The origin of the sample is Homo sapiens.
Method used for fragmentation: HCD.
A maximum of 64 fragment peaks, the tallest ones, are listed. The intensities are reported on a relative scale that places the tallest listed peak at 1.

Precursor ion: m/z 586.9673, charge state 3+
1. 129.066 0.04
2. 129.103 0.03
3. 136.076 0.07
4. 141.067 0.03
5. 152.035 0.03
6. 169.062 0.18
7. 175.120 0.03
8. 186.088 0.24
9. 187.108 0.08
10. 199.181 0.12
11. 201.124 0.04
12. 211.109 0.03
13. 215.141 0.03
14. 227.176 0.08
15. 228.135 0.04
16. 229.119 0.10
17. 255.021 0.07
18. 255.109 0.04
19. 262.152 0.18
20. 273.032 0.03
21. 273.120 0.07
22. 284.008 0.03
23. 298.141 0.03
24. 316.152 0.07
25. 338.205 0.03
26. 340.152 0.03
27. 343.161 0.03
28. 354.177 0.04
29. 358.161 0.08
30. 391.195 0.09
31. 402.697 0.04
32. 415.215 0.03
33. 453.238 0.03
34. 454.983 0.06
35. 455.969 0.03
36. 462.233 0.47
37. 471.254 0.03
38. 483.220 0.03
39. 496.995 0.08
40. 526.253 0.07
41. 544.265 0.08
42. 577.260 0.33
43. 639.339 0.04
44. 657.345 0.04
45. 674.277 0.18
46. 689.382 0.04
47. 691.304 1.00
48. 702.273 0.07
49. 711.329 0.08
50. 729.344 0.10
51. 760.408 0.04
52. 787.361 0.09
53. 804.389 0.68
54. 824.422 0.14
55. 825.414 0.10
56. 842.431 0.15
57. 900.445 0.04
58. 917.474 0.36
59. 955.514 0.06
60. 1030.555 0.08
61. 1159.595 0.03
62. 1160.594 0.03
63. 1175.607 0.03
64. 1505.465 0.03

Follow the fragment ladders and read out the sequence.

From precursor m/z 586.9673 and charge 3+, the neutral mass comes to 1757.880 Da.

The y ladder begins at 19.018 (water plus a proton) and is read from the C-terminus:
y1 175.120: +156.102 = R
y2 262.152: +87.032 = S
y3 391.195: +129.043 = E
y4 462.233: +71.038 = A
y5 577.260: +115.027 = D
y6 691.304: +114.044 = N
y7 804.389: +113.085 = L/I
y8 917.474: +113.085 = L/I
y9 1030.555: +113.081 = L/I
y10 1159.595: +129.040 = E
Interval from the last y ion to the full peptide (MH+): 599.29 = residues left unassigned

The b ladder begins at 1.007 (a proton) and is read from the N-terminus:
b2 186.088: +185.081 = perhaps A + N, or G + Q (order unknown)
b3 273.120: +87.032 = S
b(n) 729.344: +456.224 = residues left unassigned
b(n) 842.431: +113.087 = L/I
b(n) 955.514: +113.083 = L/I

Across the two ladders, b 273.120 to the complement of y 1159.595: 327.18 = residues left unassigned

That gives (185.081 Da)S(327.18 Da)ELLLNDAESR; these steps do not settle the rest. Any L could be I.

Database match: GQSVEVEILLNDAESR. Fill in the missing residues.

Gap 185.081 -> GQ (185.080)
Gap 327.18 -> VEV (327.179)
Its calculated mass is 1757.880 Da, and the precursor gives 1757.880.

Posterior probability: 0.99
Peak annotations: [(175.120, "y1"), (262.152, "y2"), (391.195, "y3"), (462.233, "y4"), (577.260, "y5"), (691.304, "y6"), (804.389, "y7"), (402.697, "y7 2+"), (917.474, "y8"), (1030.555, "y9"), (1159.595, "y10"), (186.088, "b2"), (273.120, "b3"), (729.344, "b7"), (842.431, "b8"), (955.514, "b9"), (674.277, "y6-NH3"), (787.361, "y7-NH3"), (900.445, "y8-NH3"), (169.062, "b2-NH3"), (255.109, "b3-H2O"), (354.177, "b4-H2O"), (483.220, "b5-H2O"), (711.329, "b7-H2O"), (824.422, "b8-H2O"), (187.108, "int SV"), (199.181, "int IL-CO"), (201.124, "int VE-CO"), (211.109, "int VE-H2O"), (227.176, "int IL"), (228.135, "int LN"), (229.119, "int VE"), (298.141, "int SVE-H2O"), (316.152, "int SVE"), (340.152, "int EVE-H2O"), (343.161, "int LND"), (358.161, "int EVE"), (1160.594, "y10 iso1")]